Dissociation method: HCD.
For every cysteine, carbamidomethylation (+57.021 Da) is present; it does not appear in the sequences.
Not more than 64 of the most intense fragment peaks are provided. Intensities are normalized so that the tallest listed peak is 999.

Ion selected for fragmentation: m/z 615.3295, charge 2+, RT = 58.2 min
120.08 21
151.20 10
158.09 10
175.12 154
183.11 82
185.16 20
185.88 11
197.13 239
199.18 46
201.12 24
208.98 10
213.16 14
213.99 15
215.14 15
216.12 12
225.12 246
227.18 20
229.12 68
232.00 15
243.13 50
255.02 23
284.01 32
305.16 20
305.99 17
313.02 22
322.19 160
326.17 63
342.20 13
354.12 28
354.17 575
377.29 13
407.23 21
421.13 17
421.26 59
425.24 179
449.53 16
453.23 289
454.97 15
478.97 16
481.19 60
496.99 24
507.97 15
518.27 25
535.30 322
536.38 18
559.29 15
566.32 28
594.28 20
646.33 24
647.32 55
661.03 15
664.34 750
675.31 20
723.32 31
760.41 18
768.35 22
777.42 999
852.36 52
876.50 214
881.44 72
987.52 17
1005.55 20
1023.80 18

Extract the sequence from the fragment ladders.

Given a precursor m/z of 615.3295 and a charge of 2+, the neutral mass equals 1228.644 Da.

Start at 19.018 (water plus a proton) and follow the y series from the C-terminus:
y1 175.12: +156.10 = R
y2 322.19: +147.07 = F
y3 421.26: +99.07 = V
y4 535.30: +114.04 = N
y5 664.34: +129.04 = E
y6 777.42: +113.08 = L/I
y7 876.50: +99.08 = V
Going from the last y ion to the whole peptide (MH+): 353.15 = an unassigned stretch

Take a proton (1.007) as the start and read the b series from the N-terminus:
b(n) 225.12: +224.11 = an unassigned stretch
b(n) 354.17: +129.05 = E
b(n) 453.23: +99.06 = V
b(n) 566.32: +113.09 = L/I

Combined: {224.11}EVLENVFR. These steps give only the mass of each gap. Leu and Ile weigh the same, so both are written L.

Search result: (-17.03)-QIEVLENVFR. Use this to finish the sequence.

Gap 224.11 -> (-17.03)-QI (224.116)
Its calculated mass is 1228.645 Da, and the precursor gives 1228.644.

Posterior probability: 0.99
Interpreted peaks: y1+ at 175.12; y2+ at 322.19; y3+ at 421.26; y4+ at 535.30; y5+ at 664.34; y6+ at 777.42; y7+ at 876.50; b2+ at 225.12; b3+ at 354.17; b4+ at 453.23; b5+ at 566.32; y1-NH3+ at 158.09; y2-NH3+ at 305.16; y4-NH3+ at 518.27; y5-H2O+ at 646.33; y6-NH3+ at 760.41; y8-H2O+ at 987.52; a2+ at 197.13; a3+ at 326.17; a4+ at 425.24; int. VL-CO at 185.16; int. EV-CO at 201.12; int. VL at 213.16; int. IE-CO at 215.14; int. EV at 229.12; int. IE at 243.13; int. IEV at 342.20; immonium F at 120.08